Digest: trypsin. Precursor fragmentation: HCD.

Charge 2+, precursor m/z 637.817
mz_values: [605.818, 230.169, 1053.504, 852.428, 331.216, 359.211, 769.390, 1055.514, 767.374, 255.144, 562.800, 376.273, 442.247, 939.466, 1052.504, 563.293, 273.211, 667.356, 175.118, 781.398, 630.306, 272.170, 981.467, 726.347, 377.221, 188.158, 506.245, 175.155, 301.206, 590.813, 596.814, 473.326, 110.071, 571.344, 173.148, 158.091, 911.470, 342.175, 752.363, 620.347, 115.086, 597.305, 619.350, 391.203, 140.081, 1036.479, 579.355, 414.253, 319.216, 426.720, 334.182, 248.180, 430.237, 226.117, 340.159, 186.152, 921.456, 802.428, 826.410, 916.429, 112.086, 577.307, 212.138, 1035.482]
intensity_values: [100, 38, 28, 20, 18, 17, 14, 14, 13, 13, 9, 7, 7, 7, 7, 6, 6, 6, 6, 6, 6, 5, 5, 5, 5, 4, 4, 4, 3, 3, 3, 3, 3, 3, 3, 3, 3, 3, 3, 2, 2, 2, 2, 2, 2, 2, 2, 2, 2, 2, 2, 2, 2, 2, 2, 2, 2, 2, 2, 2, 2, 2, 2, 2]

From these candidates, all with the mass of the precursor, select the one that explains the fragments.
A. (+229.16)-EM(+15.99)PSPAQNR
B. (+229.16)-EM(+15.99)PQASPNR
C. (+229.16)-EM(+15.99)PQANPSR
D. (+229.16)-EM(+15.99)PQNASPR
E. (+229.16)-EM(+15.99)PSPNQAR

Answer: D ((+229.16)-EM(+15.99)PQNASPR). b and y ions that find a matching peak: 5 for A, 5 for B, 5 for C, 7 for D and 5 for E.

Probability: 99%
Peaks accounted for:
ion	m/z
imm R-NH3	112.086
y1-NH3	158.091
y1	175.118
whole tag	230.169
y2-NH3	255.144
y2	272.170
a1	331.216
y3-NH3	342.175
b1	359.211
y4	430.237
b2-CH4SO	442.247
b2	506.245
precursor-CH4SO++	605.818
b4-CH4SO	667.356
y7-NH3	752.363
y7	769.390
b5-CH4SO	781.398
y8-CH4SO	852.428
b6	916.429
b7-CH4SO	939.466